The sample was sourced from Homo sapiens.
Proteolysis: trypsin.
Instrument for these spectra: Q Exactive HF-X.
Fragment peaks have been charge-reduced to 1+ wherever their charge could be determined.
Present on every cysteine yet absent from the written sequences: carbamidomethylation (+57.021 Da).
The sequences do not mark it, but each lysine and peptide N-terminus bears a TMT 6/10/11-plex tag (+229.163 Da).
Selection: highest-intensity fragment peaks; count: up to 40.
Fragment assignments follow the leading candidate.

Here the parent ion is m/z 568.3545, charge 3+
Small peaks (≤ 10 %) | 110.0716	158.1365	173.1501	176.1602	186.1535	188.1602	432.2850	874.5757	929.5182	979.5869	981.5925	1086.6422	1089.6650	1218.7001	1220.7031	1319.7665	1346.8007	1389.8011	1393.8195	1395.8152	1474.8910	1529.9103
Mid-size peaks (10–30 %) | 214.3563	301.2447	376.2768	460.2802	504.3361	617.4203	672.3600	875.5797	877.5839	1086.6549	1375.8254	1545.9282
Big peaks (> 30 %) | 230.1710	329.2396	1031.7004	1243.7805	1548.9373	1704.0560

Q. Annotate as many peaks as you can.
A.
ion	m/z
tag ion	230.1710
y5	1031.7004
b1	329.2396
y7	1243.7805
a1	301.2447
b2	460.2802
b4	672.3600
y1	376.2768
y2	504.3361
y3	617.4203
b6	1086.6422
a2	432.2850

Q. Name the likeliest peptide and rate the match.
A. VMPDGKIQK [99%]

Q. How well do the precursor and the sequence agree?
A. The m/z should be 568.3546 in theory, so the error is -0.2 ppm.

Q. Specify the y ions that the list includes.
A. y1, y2, y3, y5 and y7.

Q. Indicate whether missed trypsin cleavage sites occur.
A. 1 found, after K6.